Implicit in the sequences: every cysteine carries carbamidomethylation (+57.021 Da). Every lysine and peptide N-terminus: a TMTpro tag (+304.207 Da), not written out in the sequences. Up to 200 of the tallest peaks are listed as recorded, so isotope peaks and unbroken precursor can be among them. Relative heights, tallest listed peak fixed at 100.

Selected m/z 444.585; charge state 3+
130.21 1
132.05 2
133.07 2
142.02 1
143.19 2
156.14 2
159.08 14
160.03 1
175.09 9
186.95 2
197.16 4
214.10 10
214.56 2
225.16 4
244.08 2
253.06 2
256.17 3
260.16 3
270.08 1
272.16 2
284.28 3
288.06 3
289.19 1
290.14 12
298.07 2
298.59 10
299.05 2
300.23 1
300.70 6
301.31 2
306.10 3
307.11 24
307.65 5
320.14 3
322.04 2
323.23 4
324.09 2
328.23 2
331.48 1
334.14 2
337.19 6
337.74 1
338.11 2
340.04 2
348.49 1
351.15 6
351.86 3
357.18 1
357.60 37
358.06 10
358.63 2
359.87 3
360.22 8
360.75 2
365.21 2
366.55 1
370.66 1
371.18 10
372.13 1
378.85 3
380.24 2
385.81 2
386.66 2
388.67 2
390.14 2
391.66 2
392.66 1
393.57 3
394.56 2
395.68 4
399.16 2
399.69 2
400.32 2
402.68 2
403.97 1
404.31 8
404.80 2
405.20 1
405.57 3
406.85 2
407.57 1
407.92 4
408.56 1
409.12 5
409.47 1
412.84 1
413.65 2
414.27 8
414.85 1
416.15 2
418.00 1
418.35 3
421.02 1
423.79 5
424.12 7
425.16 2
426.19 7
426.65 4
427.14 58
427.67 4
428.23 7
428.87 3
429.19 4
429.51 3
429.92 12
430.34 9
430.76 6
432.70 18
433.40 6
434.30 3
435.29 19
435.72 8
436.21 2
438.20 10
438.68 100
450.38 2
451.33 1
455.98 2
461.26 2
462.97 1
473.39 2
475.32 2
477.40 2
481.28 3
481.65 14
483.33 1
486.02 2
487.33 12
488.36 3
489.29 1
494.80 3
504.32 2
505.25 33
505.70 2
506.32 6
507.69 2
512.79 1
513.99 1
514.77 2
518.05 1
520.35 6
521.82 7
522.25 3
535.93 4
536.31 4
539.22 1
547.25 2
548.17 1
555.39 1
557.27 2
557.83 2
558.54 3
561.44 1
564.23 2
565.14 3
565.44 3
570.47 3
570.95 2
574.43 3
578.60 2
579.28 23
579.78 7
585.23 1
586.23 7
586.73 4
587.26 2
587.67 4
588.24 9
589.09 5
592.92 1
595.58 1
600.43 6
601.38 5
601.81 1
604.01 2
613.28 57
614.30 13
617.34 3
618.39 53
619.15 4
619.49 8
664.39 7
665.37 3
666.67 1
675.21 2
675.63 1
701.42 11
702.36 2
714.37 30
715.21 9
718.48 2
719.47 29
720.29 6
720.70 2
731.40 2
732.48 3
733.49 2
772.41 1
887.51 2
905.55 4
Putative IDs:
* VTLTWHDR (prob. 0.99)
Elemental formula: C54[13C]7H95N15[15N]2O16
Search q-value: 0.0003
Species: Streptomyces formicae
Neutral mass: 1330.733 Da
Residues whose order the peaks leave open: none
Peak labels: W immonium 159.08, y1 175.09, y3++ 214.10, y2 290.14, y4-NH3++ or y4-H2O++ 298.59, y4++ 307.11, y5++ 357.60, b4++ 360.22, b1 404.31, y3 427.14, parent-H2O+++ 438.68, b2-H2O 487.33, b2-H2O 13C 488.36, b2 505.25, b7++ 579.28, y4 613.28, y4 13C 614.30, b3 618.39, b4-H2O 701.42, b4-H2O 13C 702.36, y5 714.37, y5 13C 715.21, b4 719.47, b4 13C 720.29, b5 905.55

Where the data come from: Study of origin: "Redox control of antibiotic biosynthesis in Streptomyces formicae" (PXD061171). organism=Streptomyces formicae. Sample conditions: material: whole-cell biomass; medium: SFM agar; time: 5 days growth. Proteins were cut into peptides with trypsin. Instrument: Orbitrap Eclipse, CID. Low-resolution MS/MS; allow 0.5 m/z on fragment masses.